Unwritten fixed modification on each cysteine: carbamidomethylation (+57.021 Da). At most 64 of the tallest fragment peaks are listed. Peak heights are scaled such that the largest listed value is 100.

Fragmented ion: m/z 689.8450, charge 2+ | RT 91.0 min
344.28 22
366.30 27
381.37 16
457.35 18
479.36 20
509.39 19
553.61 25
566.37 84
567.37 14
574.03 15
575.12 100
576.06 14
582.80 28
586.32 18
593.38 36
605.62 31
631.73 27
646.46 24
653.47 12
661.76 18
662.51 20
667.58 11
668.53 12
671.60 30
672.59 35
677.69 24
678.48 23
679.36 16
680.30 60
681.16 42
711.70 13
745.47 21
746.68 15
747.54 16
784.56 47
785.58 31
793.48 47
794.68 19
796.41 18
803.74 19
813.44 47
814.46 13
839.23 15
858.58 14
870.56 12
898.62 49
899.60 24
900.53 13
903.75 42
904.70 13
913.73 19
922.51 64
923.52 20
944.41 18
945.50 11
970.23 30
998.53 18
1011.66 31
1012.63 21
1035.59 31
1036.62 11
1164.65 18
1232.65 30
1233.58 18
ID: DVEIENIGQYAK
Conf.: 99%
Calculated mass: 1377.6776 Da; Error: -1.6 ppm; Matched intensity: 35%; Backbone bonds with an ion: 8 of 11; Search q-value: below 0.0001; Neutral mass: 1377.675 Da
Peaks accounted for: y5 at 566.37 | y8 at 922.51 | b7 at 813.44 | y7 at 793.48 | y9 at 1035.59 | b11 at 1232.65 | y10++ at 582.80 | b3 at 344.28 | y8 isotope at 923.52 | y4 at 509.39 | y7 isotope at 794.68 | b5 at 586.32 | y10 at 1164.65 | b11 isotope at 1233.58 | b7-NH3 at 796.41 | b9 at 998.53 | b4 at 457.35 | y3 at 381.37 | y5 isotope at 567.37 | b7 isotope at 814.46 | b8 at 870.56 | y9 isotope at 1036.62

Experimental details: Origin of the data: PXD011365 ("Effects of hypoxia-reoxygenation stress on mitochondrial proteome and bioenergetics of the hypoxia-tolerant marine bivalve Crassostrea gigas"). Origin (species): Magallana gigas. Recorded for this sample: material: gill mitochondria; extract: phosphoprotein-enriched mitochondrial proteins. The protease here was trypsin. Which fragmentation method? CID. Low-resolution MS/MS; allow 0.5 m/z on fragment masses.